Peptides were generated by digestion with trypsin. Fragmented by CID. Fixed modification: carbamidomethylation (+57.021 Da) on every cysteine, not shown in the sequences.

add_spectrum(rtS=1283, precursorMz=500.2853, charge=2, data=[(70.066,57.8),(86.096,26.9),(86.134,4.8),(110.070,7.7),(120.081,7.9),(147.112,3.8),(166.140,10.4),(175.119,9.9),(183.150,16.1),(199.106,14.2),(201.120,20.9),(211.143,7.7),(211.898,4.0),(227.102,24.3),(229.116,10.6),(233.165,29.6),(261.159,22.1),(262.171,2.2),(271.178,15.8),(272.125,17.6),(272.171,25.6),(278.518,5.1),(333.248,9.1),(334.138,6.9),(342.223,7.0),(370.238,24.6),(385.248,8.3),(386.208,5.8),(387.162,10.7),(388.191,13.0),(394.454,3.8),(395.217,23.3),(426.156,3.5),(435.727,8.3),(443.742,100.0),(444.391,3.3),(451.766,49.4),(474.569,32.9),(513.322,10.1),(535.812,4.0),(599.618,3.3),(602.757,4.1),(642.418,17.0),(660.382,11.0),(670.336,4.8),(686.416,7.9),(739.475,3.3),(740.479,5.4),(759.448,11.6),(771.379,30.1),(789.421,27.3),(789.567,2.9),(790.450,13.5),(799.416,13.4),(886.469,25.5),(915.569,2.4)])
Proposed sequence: IPEFQLPR
Match confidence: secure
Not ruled out: none close
Mods: none | Calculated mass: 998.5549 Da | Error: +1.1 ppm | Share of listed intensity explained: 47% | Backbone bonds with an ion: 7 of 7 | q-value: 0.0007 | Stretches of unproven order: none
Ions assigned: 70.07 imm(P) | 86.10 imm(L/I) | 120.08 imm(F) | 175.12 y1 | 183.15 a2 | 199.11 int PE-CO | 211.14 b2 | 227.10 int PE | 272.17 y2 | 385.25 y3 | 386.21 y6-H2O++ | 395.22 y6++ | 443.74 y7++ | 513.32 y4 | 660.38 y5 | 789.42 y6 | 886.47 y7